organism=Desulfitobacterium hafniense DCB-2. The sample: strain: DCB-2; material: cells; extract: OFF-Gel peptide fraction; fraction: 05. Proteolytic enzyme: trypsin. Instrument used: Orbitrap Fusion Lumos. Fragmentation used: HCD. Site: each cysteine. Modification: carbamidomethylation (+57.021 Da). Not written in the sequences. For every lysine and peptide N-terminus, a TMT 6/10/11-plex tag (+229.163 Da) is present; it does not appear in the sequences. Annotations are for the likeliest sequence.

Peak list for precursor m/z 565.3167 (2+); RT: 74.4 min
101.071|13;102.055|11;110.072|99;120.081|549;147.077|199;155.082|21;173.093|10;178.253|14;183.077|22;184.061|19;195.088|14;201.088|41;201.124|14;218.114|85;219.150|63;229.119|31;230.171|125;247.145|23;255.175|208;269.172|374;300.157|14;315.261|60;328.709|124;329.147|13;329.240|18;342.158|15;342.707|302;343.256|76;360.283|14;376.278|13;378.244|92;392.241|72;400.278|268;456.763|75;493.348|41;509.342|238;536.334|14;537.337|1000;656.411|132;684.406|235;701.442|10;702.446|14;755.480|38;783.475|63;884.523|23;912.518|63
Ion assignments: 147.077 (y(1)), 218.114 (y(2)), 343.256 (b(1)), 400.278 (b(2)), 537.337 (b(3)), 684.406 (b(4)), 342.707 (b(4)(2+)), 783.475 (b(5)), 392.241 (b(5)(2+)), 912.518 (b(6)), 456.763 (b(6)(2+)), 201.088 (y(2)-17), 329.147 (y(3)-18), 315.261 (a(1)), 509.342 (a(3)), 656.411 (a(4)), 755.480 (a(5)), 884.523 (a(6)), 195.088 (int GH), 201.124 (int VE-28), 219.150 (int FV-28), 229.119 (int VE), 247.145 (int FV), 300.157 (int VEA), 342.158 (int GHF), 101.071 (Q immonium), 102.055 (E immonium), 110.072 (H immonium), 120.081 (F immonium), 230.171 (tag ion)
Assignment: IGHFVEAQ (near certain, 99%)
Molecular formula: C49[13C]4H81N12[15N]O14
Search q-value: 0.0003
Protein match: Pyridoxal 5'-phosphate synthase subunit PdxS (pdxS, B8FZR3)
Species: Desulfitobacterium hafniense
Precursor neutral mass: 1128.619 Da
Termini: one end was not made by the enzyme
Residues the ladder does not order: none